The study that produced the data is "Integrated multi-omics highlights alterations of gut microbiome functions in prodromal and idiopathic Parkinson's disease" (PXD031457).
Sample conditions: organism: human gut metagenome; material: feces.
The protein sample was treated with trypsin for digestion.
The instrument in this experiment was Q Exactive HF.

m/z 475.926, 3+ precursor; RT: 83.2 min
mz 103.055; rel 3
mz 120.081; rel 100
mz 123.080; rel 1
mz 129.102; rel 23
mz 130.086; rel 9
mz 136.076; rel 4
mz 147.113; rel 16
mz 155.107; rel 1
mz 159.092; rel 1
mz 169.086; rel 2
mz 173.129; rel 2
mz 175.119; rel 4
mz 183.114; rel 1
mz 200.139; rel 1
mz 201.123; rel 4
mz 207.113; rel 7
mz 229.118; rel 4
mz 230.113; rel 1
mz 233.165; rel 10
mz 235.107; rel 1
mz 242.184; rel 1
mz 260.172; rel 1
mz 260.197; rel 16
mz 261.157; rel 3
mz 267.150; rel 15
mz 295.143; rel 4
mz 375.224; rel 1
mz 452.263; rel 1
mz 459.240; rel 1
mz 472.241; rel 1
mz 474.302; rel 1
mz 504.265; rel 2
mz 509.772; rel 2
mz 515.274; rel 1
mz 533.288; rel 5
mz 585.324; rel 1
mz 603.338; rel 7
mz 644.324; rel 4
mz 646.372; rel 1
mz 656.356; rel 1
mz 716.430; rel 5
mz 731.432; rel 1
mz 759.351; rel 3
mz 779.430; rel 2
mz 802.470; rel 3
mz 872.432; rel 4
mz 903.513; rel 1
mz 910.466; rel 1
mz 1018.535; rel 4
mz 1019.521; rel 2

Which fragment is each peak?
| m/z | ion |
|---|---|
| 147.113 | y1 |
| 260.197 | y2 |
| 375.224 | y3 |
| 504.265 | y4 |
| 603.338 | y5 |
| 731.432 | y6 |
| 802.470 | y7 |
| 903.513 | y8 |
| 452.263 | y8^2+ |
| 1018.535 | y9 |
| 509.772 | y9^2+ |
| 295.143 | b2 |
| 129.102 | y1-H2O |
| 130.086 | y1-NH3 |
| 242.184 | y2-H2O |
| 585.324 | y5-H2O |
| 267.150 | a2 |
| 200.139 | int. AK |
| 201.123 | int. ID-CO |
| 229.118 | int. ID |
| 233.165 | int. FI-CO |
| 261.157 | int. FI |
| 472.241 | int. KVED |
| 120.081 | F immonium |

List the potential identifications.
FFIDTAKVEDIK (secure, 99%)